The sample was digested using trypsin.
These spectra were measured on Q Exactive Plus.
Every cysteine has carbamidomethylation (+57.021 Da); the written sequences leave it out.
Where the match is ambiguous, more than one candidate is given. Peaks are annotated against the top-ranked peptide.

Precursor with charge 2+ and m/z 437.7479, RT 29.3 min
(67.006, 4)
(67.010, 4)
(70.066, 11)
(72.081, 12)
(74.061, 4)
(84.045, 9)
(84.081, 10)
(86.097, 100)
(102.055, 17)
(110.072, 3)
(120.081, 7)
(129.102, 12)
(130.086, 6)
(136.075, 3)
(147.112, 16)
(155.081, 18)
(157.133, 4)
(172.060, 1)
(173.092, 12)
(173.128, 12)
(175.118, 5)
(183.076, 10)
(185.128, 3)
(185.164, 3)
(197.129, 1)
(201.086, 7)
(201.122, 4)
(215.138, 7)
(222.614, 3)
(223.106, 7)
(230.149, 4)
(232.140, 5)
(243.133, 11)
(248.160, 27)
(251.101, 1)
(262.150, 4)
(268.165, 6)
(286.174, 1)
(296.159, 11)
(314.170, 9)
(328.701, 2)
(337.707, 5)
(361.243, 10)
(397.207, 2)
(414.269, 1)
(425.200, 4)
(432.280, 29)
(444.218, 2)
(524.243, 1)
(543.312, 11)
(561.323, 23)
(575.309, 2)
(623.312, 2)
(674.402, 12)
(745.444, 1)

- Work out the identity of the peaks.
    147.11 y1 +K
  248.16 y2 +T
  361.24 y3 +L
  432.28 y4 +A
  561.32 y5 +E
  674.40 y6 +L
  337.71 y6++
  745.44 y7 +A
  201.09 b2 +EA
  314.17 b3 +L
  129.10 y1-H2O
  130.09 y1-NH3
  230.15 y2-H2O
  414.27 y4-H2O
  543.31 y5-H2O
  328.70 y6-H2O++
  183.08 b2-H2O
  296.16 b3-H2O
  425.20 b4-H2O
  102.06 a1
  173.09 a2
  286.17 a3
  157.13 internal-AL-CO
  185.13 internal-AL
  197.13 internal-LT-H2O
  215.14 internal-LT
  243.13 internal-LE
  74.06 immonium T
  84.05 immonium E-H2O
  84.08 immonium K-NH3
  86.10 immonium L/I

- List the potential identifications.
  {"EALEALTK": 0.99}

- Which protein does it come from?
  Proteasome subunit alpha type (TGGT1_216450, S7VUL7), residues 198 to 205.

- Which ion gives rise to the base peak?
  Peak m/z 86.097 -> immonium L/I: the immonium ion of leucine or isoleucine.